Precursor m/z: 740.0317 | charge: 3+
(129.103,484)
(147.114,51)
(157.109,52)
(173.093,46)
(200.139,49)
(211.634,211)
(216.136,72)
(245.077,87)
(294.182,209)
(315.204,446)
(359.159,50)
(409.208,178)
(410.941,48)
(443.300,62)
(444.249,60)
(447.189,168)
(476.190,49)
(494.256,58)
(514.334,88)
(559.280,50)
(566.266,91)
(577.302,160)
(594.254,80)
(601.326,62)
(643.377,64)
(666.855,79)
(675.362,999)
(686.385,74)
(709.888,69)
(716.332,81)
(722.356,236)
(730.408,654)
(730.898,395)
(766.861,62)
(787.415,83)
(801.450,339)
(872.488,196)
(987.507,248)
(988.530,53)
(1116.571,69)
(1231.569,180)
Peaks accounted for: {"y(1) +K": 147.114, "y(4) +KPA": 443.300, "y(5) +A": 514.334, "y(6) +E": 643.377, "y(7) +S": 730.408, "y(8) +A": 801.450, "y(9) +A": 872.488, "y(11) +ED": 1116.571, "y(14)(2+) +AED": 716.332, "y(15)(2+) +T": 766.861, "b(3) +VSK": 315.204, "b(4) +E": 444.249, "b(6) +EL": 686.385, "b(7) +T": 787.415, "b(9) +AE": 987.507, "b(9)(2+)": 494.256, "b(11) +DE": 1231.569, "y(1)-H2O": 129.103, "y(2)-H2O": 200.139, "int. TA": 173.093, "int. SK": 216.136, "int. ED": 245.077, "int. AASE": 359.159}
Peptide call: VSKEELTAEDEDAASEAKPAK
ID confidence: high
Chemical formula: C92H152N24O39; Bond coverage: 14 of 20; Protein: Trigger factor (tig, Q57DK9); Location: 435-455; Species: Brucella abortus

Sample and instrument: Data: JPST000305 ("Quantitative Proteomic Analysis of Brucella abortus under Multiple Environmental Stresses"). The sample under study is from Brucella abortus. Sample conditions: strain: 104-M; material: cells. Protein digestion was performed with trypsin. Spectrometer: Q Exactive.